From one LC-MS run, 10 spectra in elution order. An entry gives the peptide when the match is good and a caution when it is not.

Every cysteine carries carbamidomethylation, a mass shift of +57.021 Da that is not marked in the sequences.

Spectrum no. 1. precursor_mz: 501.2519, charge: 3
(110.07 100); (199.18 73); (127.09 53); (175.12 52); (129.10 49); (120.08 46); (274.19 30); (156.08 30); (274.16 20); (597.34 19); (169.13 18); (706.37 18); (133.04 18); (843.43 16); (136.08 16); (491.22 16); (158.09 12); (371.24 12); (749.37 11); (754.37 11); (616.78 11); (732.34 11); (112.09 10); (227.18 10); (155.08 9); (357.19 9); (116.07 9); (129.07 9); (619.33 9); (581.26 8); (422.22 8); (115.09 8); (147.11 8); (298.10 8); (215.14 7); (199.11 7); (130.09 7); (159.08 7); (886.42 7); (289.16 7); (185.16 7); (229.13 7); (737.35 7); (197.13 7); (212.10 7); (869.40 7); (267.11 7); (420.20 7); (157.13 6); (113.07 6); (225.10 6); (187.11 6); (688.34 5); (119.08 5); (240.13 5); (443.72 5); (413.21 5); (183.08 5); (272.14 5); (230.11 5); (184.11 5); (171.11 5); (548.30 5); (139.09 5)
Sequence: no confident match
Measured neutral mass: 1500.734 Da

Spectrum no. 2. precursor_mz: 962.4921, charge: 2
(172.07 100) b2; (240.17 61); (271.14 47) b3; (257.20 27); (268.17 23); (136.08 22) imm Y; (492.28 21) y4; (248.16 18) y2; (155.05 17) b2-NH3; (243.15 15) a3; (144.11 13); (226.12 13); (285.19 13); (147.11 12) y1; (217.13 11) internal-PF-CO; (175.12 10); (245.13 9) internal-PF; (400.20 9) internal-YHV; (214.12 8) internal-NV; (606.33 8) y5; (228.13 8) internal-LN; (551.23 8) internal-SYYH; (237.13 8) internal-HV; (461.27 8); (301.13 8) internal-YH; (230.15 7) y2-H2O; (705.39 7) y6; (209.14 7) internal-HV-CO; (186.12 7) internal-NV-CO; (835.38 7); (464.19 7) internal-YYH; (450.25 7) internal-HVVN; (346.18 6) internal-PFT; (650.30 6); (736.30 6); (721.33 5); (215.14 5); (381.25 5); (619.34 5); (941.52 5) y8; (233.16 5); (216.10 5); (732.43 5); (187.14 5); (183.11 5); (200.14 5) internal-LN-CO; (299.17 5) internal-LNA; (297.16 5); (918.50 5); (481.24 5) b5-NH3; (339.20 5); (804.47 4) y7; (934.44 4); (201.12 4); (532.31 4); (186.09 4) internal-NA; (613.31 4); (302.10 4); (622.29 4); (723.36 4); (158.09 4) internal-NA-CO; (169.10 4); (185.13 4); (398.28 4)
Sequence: GNVLNASYYHVVNPFTK at M+1, probability 98%
Modifications: none
Explained intensity: 59%
Measured neutral mass: 1922.970 Da (M+1 peak)

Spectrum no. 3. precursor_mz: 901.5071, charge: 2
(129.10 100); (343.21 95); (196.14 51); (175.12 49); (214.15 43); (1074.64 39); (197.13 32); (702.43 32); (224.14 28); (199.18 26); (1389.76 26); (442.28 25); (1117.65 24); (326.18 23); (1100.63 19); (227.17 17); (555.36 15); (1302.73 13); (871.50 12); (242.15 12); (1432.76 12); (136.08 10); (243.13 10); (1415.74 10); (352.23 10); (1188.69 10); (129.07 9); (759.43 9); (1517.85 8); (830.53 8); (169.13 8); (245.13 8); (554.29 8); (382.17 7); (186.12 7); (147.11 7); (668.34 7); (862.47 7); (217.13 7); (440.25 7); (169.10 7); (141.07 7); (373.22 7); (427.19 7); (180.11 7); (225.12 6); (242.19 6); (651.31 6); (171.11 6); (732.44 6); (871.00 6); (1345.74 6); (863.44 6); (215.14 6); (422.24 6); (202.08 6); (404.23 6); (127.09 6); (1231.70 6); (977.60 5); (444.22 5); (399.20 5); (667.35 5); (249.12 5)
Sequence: unassigned
Measured neutral mass: 1801.000 Da

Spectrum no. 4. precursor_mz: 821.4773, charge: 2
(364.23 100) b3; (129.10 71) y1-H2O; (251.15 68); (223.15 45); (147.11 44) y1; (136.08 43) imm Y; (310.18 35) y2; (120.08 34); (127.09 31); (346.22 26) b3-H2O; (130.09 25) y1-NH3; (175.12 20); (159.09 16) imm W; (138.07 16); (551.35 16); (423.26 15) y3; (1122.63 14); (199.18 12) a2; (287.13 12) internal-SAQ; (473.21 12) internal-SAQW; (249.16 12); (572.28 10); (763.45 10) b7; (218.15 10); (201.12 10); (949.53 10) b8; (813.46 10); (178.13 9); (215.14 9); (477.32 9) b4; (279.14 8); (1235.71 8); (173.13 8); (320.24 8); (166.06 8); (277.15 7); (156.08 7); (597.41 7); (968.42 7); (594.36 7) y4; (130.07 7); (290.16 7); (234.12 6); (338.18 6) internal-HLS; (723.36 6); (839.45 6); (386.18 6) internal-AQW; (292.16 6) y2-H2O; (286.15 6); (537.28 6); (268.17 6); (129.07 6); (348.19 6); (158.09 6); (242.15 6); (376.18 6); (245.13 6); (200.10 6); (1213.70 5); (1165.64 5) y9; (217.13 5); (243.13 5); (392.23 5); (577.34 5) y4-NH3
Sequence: LLHLSAQWVK[+43.0058]LYK, probability 85%; something else, probability 15%
Modifications: carbamylation on K10
Explained intensity: 49%
Measured neutral mass: 1640.940 Da

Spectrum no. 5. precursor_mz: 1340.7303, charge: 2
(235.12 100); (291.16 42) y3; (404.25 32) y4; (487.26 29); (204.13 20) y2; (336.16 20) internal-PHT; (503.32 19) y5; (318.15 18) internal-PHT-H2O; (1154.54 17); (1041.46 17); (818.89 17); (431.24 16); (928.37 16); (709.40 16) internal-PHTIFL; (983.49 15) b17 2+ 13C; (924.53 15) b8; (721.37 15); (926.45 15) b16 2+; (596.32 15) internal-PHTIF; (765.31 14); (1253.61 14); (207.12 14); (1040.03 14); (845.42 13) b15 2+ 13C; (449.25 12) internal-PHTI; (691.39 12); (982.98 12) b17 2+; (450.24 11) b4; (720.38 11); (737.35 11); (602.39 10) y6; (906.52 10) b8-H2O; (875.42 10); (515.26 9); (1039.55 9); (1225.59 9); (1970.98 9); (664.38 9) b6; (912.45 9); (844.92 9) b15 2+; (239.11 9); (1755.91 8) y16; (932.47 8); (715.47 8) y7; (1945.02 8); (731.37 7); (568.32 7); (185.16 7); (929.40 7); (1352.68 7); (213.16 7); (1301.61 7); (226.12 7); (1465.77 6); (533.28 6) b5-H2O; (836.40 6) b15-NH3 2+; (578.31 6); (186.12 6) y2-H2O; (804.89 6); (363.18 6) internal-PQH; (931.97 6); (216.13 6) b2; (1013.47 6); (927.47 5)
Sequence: SKPHTIFLPQHTDADYILVVLSGK at M+1, probability 99%
Modifications: none
Explained intensity: 42%
Measured neutral mass: 2679.446 Da (M+1 peak)

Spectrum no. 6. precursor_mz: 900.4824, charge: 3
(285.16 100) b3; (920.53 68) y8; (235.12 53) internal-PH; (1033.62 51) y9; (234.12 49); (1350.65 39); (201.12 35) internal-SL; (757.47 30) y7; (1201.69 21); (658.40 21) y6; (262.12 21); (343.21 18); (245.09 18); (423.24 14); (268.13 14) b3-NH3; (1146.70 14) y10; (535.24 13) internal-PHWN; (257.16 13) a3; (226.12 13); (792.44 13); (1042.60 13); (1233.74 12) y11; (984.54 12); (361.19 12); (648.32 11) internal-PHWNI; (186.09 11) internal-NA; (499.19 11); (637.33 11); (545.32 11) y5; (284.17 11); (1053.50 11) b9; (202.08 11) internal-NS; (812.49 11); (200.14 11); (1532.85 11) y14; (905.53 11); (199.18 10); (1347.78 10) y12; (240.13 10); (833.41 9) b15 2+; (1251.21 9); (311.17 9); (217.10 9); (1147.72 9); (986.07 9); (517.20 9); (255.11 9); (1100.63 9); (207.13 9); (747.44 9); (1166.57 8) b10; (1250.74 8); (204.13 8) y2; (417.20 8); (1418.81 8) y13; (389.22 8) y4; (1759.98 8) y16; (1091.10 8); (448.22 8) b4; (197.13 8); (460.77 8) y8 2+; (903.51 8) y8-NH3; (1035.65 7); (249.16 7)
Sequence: NGIYAPHWNINANSLLYVIRGQGK at M+1, probability 99%
Modifications: none
Explained intensity: 55%
Measured neutral mass: 2698.425 Da (M+1 peak)

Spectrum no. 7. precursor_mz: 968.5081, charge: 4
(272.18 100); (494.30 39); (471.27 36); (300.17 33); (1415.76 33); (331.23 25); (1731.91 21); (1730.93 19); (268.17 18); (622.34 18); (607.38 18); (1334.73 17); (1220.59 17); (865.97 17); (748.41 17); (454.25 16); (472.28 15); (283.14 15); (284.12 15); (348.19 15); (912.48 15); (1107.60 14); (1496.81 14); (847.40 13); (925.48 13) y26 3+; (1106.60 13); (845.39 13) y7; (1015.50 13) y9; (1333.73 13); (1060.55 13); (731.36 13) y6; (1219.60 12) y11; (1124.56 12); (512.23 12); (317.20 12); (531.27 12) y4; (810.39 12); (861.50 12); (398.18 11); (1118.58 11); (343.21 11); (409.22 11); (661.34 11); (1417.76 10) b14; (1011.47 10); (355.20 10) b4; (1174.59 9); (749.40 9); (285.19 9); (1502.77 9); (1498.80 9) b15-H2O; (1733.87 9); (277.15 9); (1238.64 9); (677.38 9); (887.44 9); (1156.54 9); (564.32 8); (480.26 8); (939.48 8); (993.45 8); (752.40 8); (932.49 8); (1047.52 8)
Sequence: LSPGDVFVIPASHPVAVKASSN[+0.9840]LHLLGFGINAENNQR at M+1, probability 45%; LSPGDVFVIPASHPVAVKASSNLHLLGFGINAENNQR at M+2, probability 10%; something else, probability 45%
Either deamidation, or the instrument picked a heavier isotope.
Measured neutral mass: 3870.003 Da (M+1 peak)

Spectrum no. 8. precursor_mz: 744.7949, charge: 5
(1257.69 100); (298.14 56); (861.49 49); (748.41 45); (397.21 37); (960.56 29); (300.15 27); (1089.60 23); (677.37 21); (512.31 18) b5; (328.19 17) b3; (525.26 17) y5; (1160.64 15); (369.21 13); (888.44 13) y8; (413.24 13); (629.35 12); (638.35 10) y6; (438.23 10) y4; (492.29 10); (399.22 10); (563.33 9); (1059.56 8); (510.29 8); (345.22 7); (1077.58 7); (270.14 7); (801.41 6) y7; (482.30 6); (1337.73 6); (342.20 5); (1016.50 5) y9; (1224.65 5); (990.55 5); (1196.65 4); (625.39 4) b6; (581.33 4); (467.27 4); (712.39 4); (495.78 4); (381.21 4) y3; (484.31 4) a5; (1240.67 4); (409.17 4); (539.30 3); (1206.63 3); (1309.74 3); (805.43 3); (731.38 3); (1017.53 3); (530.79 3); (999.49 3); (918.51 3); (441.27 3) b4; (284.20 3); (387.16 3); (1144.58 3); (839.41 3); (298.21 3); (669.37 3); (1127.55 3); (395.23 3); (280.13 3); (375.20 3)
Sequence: VLDLAIPVNRPGQLQSFLLSGN[+0.9840]QNQQSYLSGFSK, probability 20%; VLDLAIPVN[+0.9840]RPGQLQSFLLSGNQNQQSYLSGFSK, probability 20%; VLDLAIPVNRPGQLQSFLLSGNQN[+0.9840]QQSYLSGFSK, probability 20%; VLDLAIPVNRPGQLQSFLLSGNQNQQSYLSGFSK at M+1, probability 10%; something else, probability 30%
Either deamidation, or the instrument picked a heavier isotope.
Measured neutral mass: 3718.938 Da

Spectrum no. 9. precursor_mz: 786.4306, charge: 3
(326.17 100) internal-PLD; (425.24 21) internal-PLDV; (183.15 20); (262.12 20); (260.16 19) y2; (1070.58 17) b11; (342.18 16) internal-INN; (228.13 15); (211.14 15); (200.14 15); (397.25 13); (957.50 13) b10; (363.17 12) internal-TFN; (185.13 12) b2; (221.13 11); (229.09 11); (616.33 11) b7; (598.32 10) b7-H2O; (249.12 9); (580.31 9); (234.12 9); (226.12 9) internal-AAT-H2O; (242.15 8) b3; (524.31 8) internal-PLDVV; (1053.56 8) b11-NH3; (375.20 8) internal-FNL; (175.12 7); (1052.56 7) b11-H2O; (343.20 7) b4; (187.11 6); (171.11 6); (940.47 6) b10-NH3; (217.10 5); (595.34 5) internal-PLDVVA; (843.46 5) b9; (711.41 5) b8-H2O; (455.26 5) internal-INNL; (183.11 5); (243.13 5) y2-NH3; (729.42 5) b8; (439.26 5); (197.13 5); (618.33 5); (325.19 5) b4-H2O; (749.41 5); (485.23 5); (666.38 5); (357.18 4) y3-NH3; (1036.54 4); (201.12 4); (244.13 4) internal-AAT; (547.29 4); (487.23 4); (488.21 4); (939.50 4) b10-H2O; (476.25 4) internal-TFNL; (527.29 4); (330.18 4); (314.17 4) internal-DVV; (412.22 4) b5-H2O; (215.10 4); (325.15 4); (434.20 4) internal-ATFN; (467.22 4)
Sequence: LAGTSSVINNLPLDVVAATFNLQ, probability 90%
Modifications: none
Explained intensity: 59%
Measured neutral mass: 2356.270 Da

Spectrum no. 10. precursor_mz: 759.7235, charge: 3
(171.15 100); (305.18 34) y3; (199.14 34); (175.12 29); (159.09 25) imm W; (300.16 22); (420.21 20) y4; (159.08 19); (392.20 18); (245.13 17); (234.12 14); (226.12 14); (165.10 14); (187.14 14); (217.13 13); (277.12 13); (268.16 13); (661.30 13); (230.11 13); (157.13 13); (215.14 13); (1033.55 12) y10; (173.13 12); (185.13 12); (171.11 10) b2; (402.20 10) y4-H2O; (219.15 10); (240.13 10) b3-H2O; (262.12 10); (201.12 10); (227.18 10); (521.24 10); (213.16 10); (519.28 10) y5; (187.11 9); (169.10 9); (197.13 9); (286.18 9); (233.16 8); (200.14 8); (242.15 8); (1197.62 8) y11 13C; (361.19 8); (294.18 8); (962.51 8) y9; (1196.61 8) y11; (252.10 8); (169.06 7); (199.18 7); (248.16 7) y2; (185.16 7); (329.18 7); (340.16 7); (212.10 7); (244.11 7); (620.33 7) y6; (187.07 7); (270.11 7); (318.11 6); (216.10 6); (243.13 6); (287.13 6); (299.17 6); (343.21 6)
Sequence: VASVAGWTATHYATQLTVDGTK, probability 50%; VVSAAGWTATHYATQLTVDGTK, probability 40%
More than one sequence is compatible with the scan.
Measured neutral mass: 2276.149 Da

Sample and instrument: Digestion protease: trypsin. Ions fragmented via HCD.